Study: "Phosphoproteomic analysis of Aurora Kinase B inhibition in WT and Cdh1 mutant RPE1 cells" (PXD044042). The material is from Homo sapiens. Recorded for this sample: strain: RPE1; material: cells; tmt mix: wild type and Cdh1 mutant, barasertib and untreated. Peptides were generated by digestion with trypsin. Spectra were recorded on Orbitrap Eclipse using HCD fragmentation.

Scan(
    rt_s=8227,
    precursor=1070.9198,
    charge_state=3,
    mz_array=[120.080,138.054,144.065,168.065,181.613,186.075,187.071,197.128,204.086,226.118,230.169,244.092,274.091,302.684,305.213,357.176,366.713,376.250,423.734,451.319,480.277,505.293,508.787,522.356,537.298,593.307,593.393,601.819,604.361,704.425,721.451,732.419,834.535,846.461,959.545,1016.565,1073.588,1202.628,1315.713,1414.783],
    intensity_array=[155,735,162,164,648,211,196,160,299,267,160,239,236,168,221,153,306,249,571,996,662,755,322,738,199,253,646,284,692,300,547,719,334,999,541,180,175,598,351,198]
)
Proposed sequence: (+304.21)-AEVQNLGGELVVSGVDSAM(+15.99)SLIQAAK(+304.21) [firm]
Modified residues: a TMTpro tag on the N-terminus, oxidation on M19 and a TMTpro tag on K26 | Elemental formula: C126[13C]14H238N32[15N]4O46S | Calculated mass: 3209.7463 Da | From protein: Catenin alpha-1 (CTNNA1, P35221) | Protein's organism: Homo sapiens
Fragment annotation:
451.319,y1
522.356,y2
593.393,y3
721.451,y4
834.535,y5
376.250,b1
505.293,b2
604.361,b3
732.419,b4
846.461,b5
959.545,b6
1016.565,b7
1073.588,b8
1202.628,b9
1315.713,b10
1414.783,b11
704.425,y4-NH3
187.071,internal GE
244.092,internal GGE
357.176,internal EVQ
305.213,cleaved tag